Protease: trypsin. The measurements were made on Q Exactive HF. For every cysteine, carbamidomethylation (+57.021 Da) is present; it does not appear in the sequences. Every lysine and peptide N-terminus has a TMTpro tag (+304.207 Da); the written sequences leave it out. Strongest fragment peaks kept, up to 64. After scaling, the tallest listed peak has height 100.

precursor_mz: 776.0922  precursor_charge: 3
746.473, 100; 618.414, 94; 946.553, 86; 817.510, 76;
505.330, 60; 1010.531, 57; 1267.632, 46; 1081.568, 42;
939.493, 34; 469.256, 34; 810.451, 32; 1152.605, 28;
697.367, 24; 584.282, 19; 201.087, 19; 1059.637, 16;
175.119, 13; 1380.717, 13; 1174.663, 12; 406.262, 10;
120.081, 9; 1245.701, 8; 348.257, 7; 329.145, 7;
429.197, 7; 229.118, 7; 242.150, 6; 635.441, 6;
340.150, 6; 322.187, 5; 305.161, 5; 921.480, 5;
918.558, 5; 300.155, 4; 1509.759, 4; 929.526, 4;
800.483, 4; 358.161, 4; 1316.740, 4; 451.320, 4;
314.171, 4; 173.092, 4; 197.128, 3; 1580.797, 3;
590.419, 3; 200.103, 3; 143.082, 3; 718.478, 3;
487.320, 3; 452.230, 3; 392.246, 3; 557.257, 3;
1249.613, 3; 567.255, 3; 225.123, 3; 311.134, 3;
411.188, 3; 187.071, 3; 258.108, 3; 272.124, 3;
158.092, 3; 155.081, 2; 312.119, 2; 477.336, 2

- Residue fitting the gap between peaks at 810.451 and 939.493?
  Delta = 129.042; match: glutamate (E) (residue mass 129.043).

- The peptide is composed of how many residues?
  18 residues.

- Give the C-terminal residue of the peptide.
  R, arginine.

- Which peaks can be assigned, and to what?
  Imm-F = 120.081, internal-AA = 143.082, y1-NH3 = 158.092, internal-AE-CO = 173.092, y1 = 175.119, internal-DA = 187.071, internal-QA = 200.103, internal-AE = 201.087, internal-ID = 229.118, internal-IQ = 242.150, internal-DAA = 258.108, internal-AAE = 272.124, internal-IDA = 300.155, y2-NH3 = 305.161, internal-QAE-H2O = 311.134, internal-AEI = 314.171, y2 = 322.187, internal-QAE = 329.145, internal-EID-H2O = 340.150, internal-EID = 358.161, b1 = 406.262, internal-AEID = 429.197, y3-NH3 = 452.230, y3 = 469.256, a2 = 477.336, b2-H2O = 487.320, b2 = 505.330, y4-NH3 = 567.255, y4 = 584.282, a3 = 590.419, b3 = 618.414, y5 = 697.367, a4 = 718.478, b4 = 746.473, b5-NH3 = 800.483, y6 = 810.451, b5 = 817.510, a6 = 918.558, y7-H2O = 921.480, b6-NH3 = 929.526, y7 = 939.493, b6 = 946.553, y8 = 1010.531, b7 = 1059.637, y9 = 1081.568, y10 = 1152.605, b8 = 1174.663, b9 = 1245.701, y11-H2O = 1249.613, y11 = 1267.632, b10 = 1316.740, y12 = 1380.717, y13 = 1509.759, y14 = 1580.797

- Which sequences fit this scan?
  TVIQAEIDAAAELIDFFR, almost certain, 99%

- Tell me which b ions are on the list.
  b1, b2, b3, b4, b5, b6, b7, b8, b9 and b10.

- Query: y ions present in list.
  y1, y2, y3, y4, y5, y6, y7, y8, y9, y10, y11, y12, y13 and y14.

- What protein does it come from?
  Delta-1-pyrroline-5-carboxylate dehydrogenase, mitochondrial (Aldh4a1, P0C2X9), residues 153 to 170 (not unique: other genes encoding it, 2).

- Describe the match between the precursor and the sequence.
  With a calculated m/z of 776.0920, the error comes to +0.3 ppm.